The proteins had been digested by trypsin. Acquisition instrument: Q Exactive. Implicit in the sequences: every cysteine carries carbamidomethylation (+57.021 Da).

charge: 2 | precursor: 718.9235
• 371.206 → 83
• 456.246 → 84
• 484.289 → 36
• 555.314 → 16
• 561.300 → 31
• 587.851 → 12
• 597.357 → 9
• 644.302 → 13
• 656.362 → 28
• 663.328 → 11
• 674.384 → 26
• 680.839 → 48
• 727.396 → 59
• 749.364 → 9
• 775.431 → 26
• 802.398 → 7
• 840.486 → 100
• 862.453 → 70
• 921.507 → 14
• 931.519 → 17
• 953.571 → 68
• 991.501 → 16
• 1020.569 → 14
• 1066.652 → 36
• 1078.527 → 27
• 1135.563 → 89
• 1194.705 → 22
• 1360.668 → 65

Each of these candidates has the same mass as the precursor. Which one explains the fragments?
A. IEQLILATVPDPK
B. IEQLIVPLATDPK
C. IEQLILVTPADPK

A = IEQLILATVPDPK. Matched b and y ions per candidate: 9 for A, 6 for B and 6 for C.

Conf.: 99%
Assignments:
840.486 y8
456.246 y4
953.571 y9
727.396 y7
1066.652 y10
656.362 y6
1194.705 y11
555.314 y5
597.357 b5